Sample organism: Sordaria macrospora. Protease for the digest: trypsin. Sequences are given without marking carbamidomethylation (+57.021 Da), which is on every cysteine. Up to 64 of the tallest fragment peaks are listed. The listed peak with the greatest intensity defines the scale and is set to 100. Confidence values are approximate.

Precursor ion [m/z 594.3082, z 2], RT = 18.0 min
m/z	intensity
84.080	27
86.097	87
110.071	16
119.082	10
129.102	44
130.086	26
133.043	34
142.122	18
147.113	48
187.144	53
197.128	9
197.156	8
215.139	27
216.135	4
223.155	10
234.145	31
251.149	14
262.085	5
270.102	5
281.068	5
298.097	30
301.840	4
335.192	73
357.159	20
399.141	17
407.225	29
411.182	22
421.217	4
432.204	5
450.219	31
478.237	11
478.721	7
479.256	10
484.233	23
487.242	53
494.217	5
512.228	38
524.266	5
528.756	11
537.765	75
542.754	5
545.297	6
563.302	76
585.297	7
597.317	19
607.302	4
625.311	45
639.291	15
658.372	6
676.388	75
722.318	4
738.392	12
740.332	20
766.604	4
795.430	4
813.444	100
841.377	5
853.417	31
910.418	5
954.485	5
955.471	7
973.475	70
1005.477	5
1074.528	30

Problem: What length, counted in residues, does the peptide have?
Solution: 10 residues in total.

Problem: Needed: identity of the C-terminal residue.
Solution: Residue: lysine (K).

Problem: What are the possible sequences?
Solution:
#1 ITCHILDTSK (0.99)

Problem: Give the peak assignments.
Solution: y7 at 813.444; L/I immonium at 86.097; y5 at 563.302; y6 at 676.388; y9^2 at 537.765; y3 at 335.192; y8 at 973.475; y8^2 at 487.242; a2 at 187.144; y1 at 147.113; b5 at 625.311; y1-H2O at 129.102; b4 at 512.228; C(cam) immonium at 133.043; b7 at 853.417; y2 at 234.145; y4 at 450.219; internal CH at 298.097; y9 at 1074.528; y7^2 at 407.225; b2 at 215.139; K-NH3 immonium at 84.080; y1-NH3 at 130.086; a4 at 484.233; internal CHI at 411.182; b3-H2O at 357.159; a5 at 597.317; internal TCH at 399.141; H immonium at 110.071; internal HI at 251.149; b6 at 738.392; y8-H2O^2 at 478.237; y9-H2O^2 at 528.756; internal HI-CO at 223.155; b2-H2O at 197.128; y8-H2O at 955.471; p-H2O^2 at 585.297; y6-H2O at 658.372; y5-H2O at 545.297; internal CHIL at 524.266; internal TC at 262.085; y4-H2O at 432.204; b4-H2O at 494.217; internal CH-CO at 270.102; b5-H2O at 607.302; y7-H2O at 795.430; y2-H2O at 216.135

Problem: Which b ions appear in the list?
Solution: b2, b4, b5, b6 and b7.

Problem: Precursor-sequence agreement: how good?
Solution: Error +0.2 ppm vs. calculated m/z 594.3081.

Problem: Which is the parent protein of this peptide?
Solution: 5-hydroxyisourate hydrolase (SMACR_04493, A0A8S9A055), residues 7 to 16.